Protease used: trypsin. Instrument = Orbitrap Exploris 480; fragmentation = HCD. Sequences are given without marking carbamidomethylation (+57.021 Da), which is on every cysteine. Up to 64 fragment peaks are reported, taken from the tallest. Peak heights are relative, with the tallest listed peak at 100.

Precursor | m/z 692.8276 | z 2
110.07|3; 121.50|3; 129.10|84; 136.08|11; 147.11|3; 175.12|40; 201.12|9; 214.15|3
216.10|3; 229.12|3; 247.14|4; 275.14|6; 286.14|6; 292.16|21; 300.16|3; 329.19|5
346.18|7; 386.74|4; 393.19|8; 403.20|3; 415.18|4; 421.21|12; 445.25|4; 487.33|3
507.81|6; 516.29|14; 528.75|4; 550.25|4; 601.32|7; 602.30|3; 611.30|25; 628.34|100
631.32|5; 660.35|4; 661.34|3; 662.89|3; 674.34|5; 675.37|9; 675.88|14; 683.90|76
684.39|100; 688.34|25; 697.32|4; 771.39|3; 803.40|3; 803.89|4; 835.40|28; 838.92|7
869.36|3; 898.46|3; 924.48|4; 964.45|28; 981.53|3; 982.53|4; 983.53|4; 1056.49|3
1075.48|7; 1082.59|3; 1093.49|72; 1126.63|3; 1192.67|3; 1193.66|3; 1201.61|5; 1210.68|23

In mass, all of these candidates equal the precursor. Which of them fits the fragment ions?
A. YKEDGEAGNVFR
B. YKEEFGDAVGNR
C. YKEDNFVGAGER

Answer: B

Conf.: 0.99
Fragment annotation:
* 136.08 = immonium Y
* 175.12 = y1
* 275.14 = b2-NH3
* 286.14 = int(DAV)
* 292.16 = b2
* 346.18 = y3
* 403.20 = b3-H2O
* 421.21 = b3
* 445.25 = y4
* 516.29 = y5
* 550.25 = b4
* 611.30 = y11 2+
* 688.34 = y7
* 697.32 = b5
* 835.40 = y8
* 869.36 = b7
* 964.45 = y9
* 1075.48 = y10-H2O
* 1093.49 = y10